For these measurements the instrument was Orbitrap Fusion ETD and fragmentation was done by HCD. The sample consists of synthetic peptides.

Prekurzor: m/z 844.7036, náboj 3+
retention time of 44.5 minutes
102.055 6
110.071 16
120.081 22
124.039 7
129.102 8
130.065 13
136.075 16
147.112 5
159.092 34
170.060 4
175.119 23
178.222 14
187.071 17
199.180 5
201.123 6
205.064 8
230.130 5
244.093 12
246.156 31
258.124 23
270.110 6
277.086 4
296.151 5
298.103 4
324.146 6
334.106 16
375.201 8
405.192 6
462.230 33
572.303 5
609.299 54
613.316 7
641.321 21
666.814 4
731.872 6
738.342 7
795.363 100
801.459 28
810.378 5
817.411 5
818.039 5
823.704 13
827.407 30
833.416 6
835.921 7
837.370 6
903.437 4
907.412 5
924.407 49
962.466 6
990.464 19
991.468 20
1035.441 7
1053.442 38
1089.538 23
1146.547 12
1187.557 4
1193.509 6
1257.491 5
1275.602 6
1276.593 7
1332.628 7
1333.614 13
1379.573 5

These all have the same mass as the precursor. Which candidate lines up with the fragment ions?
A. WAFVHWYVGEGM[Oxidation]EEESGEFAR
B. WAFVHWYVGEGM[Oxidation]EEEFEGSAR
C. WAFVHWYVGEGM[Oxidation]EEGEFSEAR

C = WAFVHWYVGEGM[Oxidation]EEGEFSEAR.

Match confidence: almost certain, 99%
Explained peaks: 175.12 [y1 +R], 246.16 [y2 +A], 375.20 [y3 +E], 462.23 [y4 +S], 609.30 [y5 +F], 738.34 [y6 +E], 795.36 [y7 +G], 924.41 [y8 +E], 1053.44 [y9 +E], 1257.49 [y11 +GM[Oxidation]], 258.12 [b2 +WA], 405.19 [b3 +F], 641.32 [b5 +VH], 827.41 [b6 +W], 990.46 [b7 +Y], 1089.54 [b8 +V], 1146.55 [b9 +G], 1275.60 [b10 +E], 1332.63 [b11 +G], 666.81 [b11++], 296.15 [y5-H2O++], 1035.44 [y9-H2O], 1193.51 [y11-CH4SO], 1379.57 [y13-CH4SO], 230.13 [a2], 613.32 [a5], 962.47 [a7], 187.07 [internal GE], 205.06 [internal GM[Oxidation]], 244.09 [internal GEG], 277.09 [internal M[Oxidation]E], 324.15 [internal HW], 334.11 [internal EGM[Oxidation]], 102.06 [Imm-E], 110.07 [Imm-H], 120.08 [Imm-F], 136.08 [Imm-Y], 159.09 [Imm-W], 991.47 [b7 isotope], 1276.59 [b10 isotope]